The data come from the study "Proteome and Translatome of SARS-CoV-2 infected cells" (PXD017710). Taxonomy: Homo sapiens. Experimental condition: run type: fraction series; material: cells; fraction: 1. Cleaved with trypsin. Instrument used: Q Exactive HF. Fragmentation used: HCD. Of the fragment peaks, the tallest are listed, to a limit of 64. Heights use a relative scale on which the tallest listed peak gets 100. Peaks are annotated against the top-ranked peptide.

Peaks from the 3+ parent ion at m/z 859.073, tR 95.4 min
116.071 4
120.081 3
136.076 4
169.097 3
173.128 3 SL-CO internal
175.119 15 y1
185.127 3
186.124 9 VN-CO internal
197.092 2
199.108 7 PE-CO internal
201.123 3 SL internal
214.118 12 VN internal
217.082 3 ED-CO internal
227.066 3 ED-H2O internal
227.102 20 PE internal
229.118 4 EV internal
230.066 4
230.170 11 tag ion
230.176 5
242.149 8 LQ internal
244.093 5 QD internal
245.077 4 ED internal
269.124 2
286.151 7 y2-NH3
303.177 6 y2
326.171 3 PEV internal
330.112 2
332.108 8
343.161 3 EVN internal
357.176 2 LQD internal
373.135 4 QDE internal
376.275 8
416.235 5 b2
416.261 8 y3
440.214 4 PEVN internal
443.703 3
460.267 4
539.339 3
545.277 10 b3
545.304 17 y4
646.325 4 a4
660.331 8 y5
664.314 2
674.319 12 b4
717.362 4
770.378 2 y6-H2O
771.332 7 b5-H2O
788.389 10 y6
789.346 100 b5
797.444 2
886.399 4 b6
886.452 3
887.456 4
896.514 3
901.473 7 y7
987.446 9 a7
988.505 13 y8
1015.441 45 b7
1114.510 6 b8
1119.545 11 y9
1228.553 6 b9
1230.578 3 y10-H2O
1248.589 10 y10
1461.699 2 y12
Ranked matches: {"[+229.1629]-GEEEDPEVNVEMSLQDEIQR": 0.99}
Mods: a TMT 6/10/11-plex tag on the N-terminus | Theoretical neutral mass: 2574.1958 Da | Explained intensity: 85% | Backbone bonds with an ion: 18 of 19 | Protein match: WD repeat-containing protein 3 (WDR3, Q9UNX4) | Protein positions: 336-355 | Neutral mass: 2574.197 Da | Order taken from the database: G1-E2